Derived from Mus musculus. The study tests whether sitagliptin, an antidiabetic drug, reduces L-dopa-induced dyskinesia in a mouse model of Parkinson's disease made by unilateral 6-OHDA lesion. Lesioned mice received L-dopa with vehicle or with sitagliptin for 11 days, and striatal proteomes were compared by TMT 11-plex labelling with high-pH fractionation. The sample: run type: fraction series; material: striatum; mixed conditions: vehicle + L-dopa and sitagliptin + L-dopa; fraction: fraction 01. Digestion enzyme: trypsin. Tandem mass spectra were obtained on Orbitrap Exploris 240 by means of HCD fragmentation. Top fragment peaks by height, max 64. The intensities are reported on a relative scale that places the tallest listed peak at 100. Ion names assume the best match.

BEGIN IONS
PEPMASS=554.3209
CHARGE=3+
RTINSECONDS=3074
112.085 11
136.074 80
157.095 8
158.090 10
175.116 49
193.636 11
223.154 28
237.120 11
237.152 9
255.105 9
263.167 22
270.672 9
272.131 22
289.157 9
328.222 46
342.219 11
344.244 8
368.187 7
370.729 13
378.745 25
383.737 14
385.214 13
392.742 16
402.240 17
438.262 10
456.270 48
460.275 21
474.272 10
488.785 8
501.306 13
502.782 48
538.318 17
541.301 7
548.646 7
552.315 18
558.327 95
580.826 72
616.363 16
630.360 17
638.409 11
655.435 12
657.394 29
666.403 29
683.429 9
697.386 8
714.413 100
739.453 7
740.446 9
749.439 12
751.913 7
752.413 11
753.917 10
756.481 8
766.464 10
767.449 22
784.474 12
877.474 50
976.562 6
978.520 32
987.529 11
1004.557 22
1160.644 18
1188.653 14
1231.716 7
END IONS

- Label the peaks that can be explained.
  175.116 is y1 +R | 289.157 is y2 +N | 402.240 is y3 +L | 501.306 is y4 +V | 558.327 is y5 +G | 657.394 is y6 +V | 714.413 is y7 +G | 877.474 is y8 +Y | 978.520 is y9 +T | 1188.653 is y11 +PL | 193.636 is b1²⁺ +(+229.16)-R | 237.152 is b2²⁺ +S | 683.429 is b4 +PL | 342.219 is b4²⁺ | 784.474 is b5 +T | 392.742 is b5²⁺ | 474.272 is b6²⁺ +Y | 1004.557 is b7 +G | 502.782 is b7²⁺ | 552.315 is b8²⁺ +V | 1160.644 is b9 +G | 580.826 is b9²⁺ | 630.360 is b10²⁺ +V | 158.090 is y1-NH3 | 272.131 is y2-NH3 | 385.214 is y3-NH3 | 541.301 is y5-NH3 | 697.386 is y7-NH3 | 456.270 is b2-NH3 | 666.403 is b4-NH3 | 766.464 is b5-H2O | 767.449 is b5-NH3 | 383.737 is b5-H2O²⁺ | 987.529 is b7-NH3 | 655.435 is a4 | 756.481 is a5 | 976.562 is a7 | 548.646 is p-NH3³⁺ | 157.095 is int(GV) | 112.085 is Imm-R-NH3 | 136.074 is Imm-Y

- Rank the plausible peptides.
  (+229.16)-RSPLTYGVGVLNR 99%

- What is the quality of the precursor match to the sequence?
  The theoretical value, m/z 554.3281, yields a relative error of -12.9 ppm.

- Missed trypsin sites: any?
  The count is 1, after R1.

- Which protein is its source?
  Heat shock 70 kDa protein 12A (Hspa12a, Q8K0U4), residues 532 to 544 (shared; other genes: 1).